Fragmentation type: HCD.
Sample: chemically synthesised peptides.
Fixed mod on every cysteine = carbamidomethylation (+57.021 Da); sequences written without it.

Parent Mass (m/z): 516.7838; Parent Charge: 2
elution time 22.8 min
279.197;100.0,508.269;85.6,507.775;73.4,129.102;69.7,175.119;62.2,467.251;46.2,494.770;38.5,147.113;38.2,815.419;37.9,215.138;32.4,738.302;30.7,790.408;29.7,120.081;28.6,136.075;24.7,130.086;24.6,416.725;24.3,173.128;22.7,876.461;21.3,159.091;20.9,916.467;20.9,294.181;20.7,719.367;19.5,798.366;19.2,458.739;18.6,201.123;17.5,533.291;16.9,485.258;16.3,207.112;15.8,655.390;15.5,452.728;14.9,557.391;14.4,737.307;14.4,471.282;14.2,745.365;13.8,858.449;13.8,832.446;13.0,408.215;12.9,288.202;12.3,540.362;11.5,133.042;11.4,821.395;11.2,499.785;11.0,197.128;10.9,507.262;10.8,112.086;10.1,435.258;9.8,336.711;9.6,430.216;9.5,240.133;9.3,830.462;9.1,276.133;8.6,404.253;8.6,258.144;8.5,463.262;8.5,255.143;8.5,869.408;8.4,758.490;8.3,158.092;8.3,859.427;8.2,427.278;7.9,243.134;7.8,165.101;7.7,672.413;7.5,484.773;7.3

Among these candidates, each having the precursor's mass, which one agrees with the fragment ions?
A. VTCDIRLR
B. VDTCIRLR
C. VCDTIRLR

The answer is A, VTCDIRLR. The number of matched b and y ions is 12 for A, 7 for B and 7 for C.

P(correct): 99%
Annotation: 175.12 y1 | 288.20 y2 | 557.39 y4 | 279.20 y4²⁺ | 672.41 y5 | 336.71 y5²⁺ | 832.45 y6 | 416.73 y6²⁺ | 467.25 y7²⁺ | 201.12 b2 | 745.37 b6 | 858.45 b7 | 158.09 y1-NH3 | 427.28 y3-NH3 | 540.36 y4-NH3 | 655.39 y5-NH3 | 815.42 y6-NH3 | 408.22 y6-NH3²⁺ | 916.47 y7-NH3 | 458.74 y7-NH3²⁺ | 173.13 a2 | 507.78 parent-H2O²⁺ | 508.27 parent-NH3²⁺ | 112.09 imm. R-NH3 | 133.04 imm. C(cam)